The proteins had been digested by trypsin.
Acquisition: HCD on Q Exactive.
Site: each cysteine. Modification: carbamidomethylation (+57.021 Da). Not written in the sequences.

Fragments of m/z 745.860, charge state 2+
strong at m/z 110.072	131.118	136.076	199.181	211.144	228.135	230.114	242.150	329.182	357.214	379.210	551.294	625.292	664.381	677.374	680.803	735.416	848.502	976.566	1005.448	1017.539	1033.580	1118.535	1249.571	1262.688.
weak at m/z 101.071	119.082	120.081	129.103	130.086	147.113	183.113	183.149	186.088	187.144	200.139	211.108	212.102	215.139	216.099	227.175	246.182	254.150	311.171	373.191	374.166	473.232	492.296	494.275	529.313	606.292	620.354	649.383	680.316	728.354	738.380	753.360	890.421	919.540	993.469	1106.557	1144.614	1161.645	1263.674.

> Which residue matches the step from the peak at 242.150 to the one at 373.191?
The residue mass of methionine (M) is 131.040, which matches the gap of 131.041.

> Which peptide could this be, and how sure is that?
* LQMLDHFAECVK (0.99)

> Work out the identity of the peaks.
[(101.07, "Imm-Q"), (110.07, "Imm-H"), (120.08, "Imm-F"), (129.10, "y1-H2O"), (130.09, "y1-NH3"), (147.11, "y1"), (242.15, "b2"), (246.18, "y2"), (373.19, "b3"), (606.29, "y5"), (625.29, "y10 2+"), (680.32, "y11-H2O 2+"), (680.80, "y11-NH3 2+"), (753.36, "y6"), (890.42, "y7"), (1005.45, "y8"), (1118.54, "y9"), (1249.57, "y10")]